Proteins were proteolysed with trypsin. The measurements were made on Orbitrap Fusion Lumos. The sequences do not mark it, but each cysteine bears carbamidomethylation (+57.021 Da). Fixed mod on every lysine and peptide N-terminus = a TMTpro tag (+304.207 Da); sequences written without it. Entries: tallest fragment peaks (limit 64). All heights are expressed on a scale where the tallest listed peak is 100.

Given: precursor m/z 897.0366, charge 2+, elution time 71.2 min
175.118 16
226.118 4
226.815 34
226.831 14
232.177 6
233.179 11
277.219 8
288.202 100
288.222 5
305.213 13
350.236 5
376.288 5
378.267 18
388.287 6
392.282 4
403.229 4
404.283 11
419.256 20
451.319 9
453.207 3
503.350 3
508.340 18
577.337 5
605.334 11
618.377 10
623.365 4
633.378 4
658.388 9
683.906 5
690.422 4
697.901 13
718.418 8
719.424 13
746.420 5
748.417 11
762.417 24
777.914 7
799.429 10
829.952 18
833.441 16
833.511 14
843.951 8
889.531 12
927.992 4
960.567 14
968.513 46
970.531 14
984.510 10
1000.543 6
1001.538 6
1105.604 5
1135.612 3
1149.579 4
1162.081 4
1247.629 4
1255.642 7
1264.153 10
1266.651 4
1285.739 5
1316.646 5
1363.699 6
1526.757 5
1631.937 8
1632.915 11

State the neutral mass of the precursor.
Result 1792.059 Da; calc: (m/z − 1.00728) × 2.

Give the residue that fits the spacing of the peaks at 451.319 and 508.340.
Between the peaks lies a gap of 57.021, matching glycine (G), for which the residue mass is 57.021.

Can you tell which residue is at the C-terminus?
K, lysine.

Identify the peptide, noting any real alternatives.
VVN[+0.9840]TLGAPIDGK, 99%

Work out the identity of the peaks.
508.340: y2; 833.511: y5; 960.567: b7; 305.213: intact tag; 719.424: b4; 889.531: b6; 404.283: b1; 618.377: b3; 451.319: y1; 1285.739: b10; 376.288: a1; 623.365: y3; 503.350: b2

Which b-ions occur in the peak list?
b1, b2, b3, b4, b6, b7 and b10.